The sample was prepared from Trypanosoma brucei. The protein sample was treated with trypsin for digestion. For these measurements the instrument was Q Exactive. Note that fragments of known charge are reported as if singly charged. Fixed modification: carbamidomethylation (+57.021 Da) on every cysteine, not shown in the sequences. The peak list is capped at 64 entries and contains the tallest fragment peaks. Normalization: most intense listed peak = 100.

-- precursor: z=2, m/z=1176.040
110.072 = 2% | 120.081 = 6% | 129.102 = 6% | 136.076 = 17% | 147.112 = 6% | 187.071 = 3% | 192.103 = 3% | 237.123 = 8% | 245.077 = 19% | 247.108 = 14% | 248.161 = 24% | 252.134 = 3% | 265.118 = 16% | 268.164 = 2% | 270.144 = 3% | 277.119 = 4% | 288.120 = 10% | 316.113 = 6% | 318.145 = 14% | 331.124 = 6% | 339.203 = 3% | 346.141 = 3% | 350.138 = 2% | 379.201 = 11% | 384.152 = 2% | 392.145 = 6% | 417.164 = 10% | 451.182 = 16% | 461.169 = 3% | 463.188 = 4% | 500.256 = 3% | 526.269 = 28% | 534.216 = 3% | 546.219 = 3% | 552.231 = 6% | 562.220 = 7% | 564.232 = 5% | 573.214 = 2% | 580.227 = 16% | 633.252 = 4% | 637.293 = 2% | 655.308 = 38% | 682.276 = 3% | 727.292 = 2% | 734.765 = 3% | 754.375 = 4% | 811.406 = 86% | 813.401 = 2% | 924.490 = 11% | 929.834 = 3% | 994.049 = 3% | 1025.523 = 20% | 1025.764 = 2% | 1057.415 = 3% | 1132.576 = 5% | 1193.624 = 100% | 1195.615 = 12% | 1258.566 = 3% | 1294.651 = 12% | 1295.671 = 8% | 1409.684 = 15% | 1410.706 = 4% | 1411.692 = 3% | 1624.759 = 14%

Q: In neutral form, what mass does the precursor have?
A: 2350.065 Da. Working: subtract the proton mass 1.00728 from the m/z, then multiply by 2.

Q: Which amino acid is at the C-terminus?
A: Lysine (K).

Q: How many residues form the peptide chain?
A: The peptide is 21 residues long.

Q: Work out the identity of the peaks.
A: y1 +K = 147.112 | y2 +T = 248.161 | y3 +M = 379.201 | y4 +F = 526.269 | y5 +E = 655.308 | y6 +V = 754.375 | y7 +G = 811.406 | y8 +I = 924.490 | y9 +T = 1025.523 | y11 +PA = 1193.624 | y12 +T = 1294.651 | y13 +D = 1409.684 | y15 +SQ = 1624.759 | b2 +YT = 265.118 | b4 +AD = 451.182 | b5 +E = 580.227 | b6 +F = 727.292 | b9 +SQD = 1057.415 | y1-H2O = 129.102 | y5-H2O = 637.293 | b2-H2O = 247.108 | b3-H2O = 318.145 | b5-H2O = 562.220 | a2 = 237.123 | a5 = 552.231 | internal AD = 187.071 | internal DE = 245.077 | internal TPA-H2O = 252.134 | internal TPA = 270.144 | internal EF = 277.119 | internal TAD = 288.120 | internal ADE = 316.113 | internal SQD = 331.124 | internal DEF = 392.145 | internal TADE = 417.164 | immonium F = 120.081 | immonium Y = 136.076

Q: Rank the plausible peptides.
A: YTADEFSQDTPATIGVEFMTK (99%)

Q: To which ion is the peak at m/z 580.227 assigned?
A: That peak, m/z 580.227, is b5: the first 5 residues (YTADE), charge 1+.

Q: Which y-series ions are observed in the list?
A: y1, y2, y3, y4, y5, y6, y7, y8, y9, y11, y12, y13 and y15.

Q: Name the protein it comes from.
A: Small GTP-binding protein Rab11 (Tb08.29H22.590, D6XLG8), residues 27 to 47.